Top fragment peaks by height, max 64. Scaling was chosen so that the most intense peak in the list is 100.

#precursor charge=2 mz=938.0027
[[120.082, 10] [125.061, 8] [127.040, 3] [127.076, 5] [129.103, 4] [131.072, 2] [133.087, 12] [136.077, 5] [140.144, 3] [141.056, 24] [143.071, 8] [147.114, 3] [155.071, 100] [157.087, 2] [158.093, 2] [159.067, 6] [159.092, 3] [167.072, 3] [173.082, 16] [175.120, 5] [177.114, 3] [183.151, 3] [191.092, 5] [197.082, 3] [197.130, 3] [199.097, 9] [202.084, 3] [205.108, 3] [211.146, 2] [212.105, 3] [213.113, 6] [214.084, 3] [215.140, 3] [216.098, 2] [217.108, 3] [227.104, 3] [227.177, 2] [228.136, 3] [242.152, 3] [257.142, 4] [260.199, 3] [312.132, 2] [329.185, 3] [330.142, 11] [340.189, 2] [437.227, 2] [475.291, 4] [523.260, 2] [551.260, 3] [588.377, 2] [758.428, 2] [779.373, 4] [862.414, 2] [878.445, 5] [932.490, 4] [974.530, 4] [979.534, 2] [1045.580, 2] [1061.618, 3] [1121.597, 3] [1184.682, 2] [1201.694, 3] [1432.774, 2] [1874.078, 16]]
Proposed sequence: NSQLANSVMQTLLSQLK
Certainty: 90%
Formula: C79H139N23O27S | Calculated mass: 1873.9931 Da | Mass error: -1.2 ppm | Intensity explained: 9% | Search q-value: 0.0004 | Protein's organism: Homo sapiens | Order taken from the database: N1-S2, L4-V8, M9-L12, S14-Q15
Marked peaks: 147.114 is y1 +K; 260.199 is y2 +L; 475.291 is y4 +SQ; 588.377 is y5 +L; 1061.618 is y9; 202.084 is b2 +NS; 330.142 is b3 +Q; 129.103 is y1-H2O; 312.132 is b3-H2O

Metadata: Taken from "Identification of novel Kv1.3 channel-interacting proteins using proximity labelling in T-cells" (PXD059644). The biological source of the sample is Homo sapiens. Proximity-labelling proteomics to find proteins interacting with the Kv1.3 potassium channel in Jurkat T cells. TurboID was fused to the N or C terminus of Kv1.3, or to a C-terminal fusion lacking the PDZ-binding motif, and stably expressed. Biotinylated proteins (streptavidin pull-down) and whole-cell proteomes were compared with untransduced control cells (n=3 per group). Experimental condition: strain: Jurkat clone E6-1; material: cells; medium: RPMI-1640 with 10% FBS. The digest was prepared with trypsin. Acquired on Q Exactive. Fragment m/z values are singly charged equivalents where a charge could be assigned, and as recorded otherwise.